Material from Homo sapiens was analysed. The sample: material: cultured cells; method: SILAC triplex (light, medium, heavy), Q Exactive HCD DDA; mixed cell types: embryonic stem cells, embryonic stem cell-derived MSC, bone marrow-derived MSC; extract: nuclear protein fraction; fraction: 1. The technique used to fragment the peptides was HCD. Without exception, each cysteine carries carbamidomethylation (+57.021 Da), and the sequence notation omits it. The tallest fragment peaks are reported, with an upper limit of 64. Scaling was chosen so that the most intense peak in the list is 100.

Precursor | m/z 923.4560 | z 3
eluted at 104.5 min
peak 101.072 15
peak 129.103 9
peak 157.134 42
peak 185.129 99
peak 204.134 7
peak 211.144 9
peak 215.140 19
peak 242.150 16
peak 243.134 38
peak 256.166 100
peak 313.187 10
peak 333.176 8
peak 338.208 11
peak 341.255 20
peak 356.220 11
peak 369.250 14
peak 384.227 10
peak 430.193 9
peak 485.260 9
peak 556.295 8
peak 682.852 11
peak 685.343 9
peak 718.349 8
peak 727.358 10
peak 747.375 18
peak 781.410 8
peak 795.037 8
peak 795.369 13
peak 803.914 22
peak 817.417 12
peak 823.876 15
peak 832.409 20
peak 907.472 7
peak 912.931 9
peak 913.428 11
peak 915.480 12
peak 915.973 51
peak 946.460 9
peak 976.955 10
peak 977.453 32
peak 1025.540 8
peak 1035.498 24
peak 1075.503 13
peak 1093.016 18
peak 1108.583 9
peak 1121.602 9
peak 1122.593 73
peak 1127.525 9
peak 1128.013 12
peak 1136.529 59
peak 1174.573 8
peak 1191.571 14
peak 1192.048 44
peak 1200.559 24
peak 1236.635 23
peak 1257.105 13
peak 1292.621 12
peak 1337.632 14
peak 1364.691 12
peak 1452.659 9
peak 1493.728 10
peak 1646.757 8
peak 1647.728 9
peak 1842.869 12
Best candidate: LAALQSDVQPVGHDYVEEVRNDEGK
How sure: high, 99%
Lower-ranked matches: none found
Modifications: none
Molecular formula: C118H186N34O43
Matched intensity: 63%
Source protein: Zinc finger RNA-binding protein (ZFR, Q96KR1)
Location: 554-578
Species: Homo sapiens
Neutral mass: 2767.346 Da
Annotation: Q immonium = 101.072; y1-H2O = 129.103; a2 = 157.134; b2 = 185.129; y2 = 204.134; int LQ = 242.150; b3 = 256.166; int ALQ = 313.187; y3 = 333.176; a4 = 341.255; b4 = 369.250; int AALQ = 384.227; y4-H2O = 430.193; y6 = 718.349; b8-NH3 = 781.410; y13++ = 795.369; y7 = 817.417; y14++ = 823.876; y16-H2O++ = 912.931; y16-NH3++ = 913.428; y8 = 946.460; y17-H2O++ = 976.955; y17-NH3++ = 977.453; y18++ = 1035.498; y9 = 1075.503; y19++ = 1093.016; y20-H2O++ = 1127.525; y20-NH3++ = 1128.013; y20++ = 1136.529; y10 = 1174.573; y21-NH3++ = 1192.048; y21++ = 1200.559; y22++ = 1257.105; y23++ = 1292.621; y11 = 1337.632; y12 = 1452.659; y14 = 1646.757; y16 = 1842.869